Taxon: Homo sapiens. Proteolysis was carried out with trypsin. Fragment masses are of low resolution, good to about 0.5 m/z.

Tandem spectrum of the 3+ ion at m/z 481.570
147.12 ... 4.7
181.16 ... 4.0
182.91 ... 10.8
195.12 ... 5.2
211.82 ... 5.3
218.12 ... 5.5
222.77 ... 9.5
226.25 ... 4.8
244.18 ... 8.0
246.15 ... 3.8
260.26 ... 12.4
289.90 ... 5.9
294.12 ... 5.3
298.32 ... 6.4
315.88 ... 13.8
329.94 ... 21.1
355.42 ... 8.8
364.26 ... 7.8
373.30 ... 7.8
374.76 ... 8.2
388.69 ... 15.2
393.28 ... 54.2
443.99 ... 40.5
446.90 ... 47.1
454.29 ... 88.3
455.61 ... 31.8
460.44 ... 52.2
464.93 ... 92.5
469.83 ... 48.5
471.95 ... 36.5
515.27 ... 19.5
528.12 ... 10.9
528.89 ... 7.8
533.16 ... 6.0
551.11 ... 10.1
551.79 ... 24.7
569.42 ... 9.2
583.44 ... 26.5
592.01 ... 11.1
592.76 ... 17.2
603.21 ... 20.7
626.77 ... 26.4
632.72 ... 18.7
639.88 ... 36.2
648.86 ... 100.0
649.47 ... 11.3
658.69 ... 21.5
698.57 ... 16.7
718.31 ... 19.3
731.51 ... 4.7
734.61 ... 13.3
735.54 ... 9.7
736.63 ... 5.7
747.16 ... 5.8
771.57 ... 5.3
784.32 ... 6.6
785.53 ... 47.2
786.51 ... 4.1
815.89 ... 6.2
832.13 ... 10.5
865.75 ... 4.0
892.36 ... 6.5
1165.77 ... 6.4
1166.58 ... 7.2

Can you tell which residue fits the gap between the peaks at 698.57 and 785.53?
For a gap of 86.96, the match is serine (S), with residue mass 87.03.

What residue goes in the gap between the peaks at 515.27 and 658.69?
The gap is 143.42, which matches glutamate (E) with methylation, residue mass 143.06.

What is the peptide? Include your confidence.
SRAEAE[+14.0157]SM[+15.9949]YQIK [0.90]

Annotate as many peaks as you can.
[(147.12, "y1+"), (222.77, "b4++"), (226.25, "b2-H2O+"), (244.18, "b2+"), (260.26, "y2+"), (298.32, "b3-NH3+"), (329.94, "b6++"), (373.30, "b7++"), (388.69, "y3+"), (393.28, "y6++"), (446.90, "b8++"), (464.93, "y7++"), (515.27, "b5+"), (583.44, "b10-H2O++"), (639.88, "b11-H2O++"), (648.86, "b11++"), (658.69, "b6+"), (698.57, "y5+"), (785.53, "y6+"), (786.51, "y6+ isotope"), (1165.77, "b10-H2O+"), (1166.58, "b10-NH3+")]

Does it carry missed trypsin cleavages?
1 missed, following R2.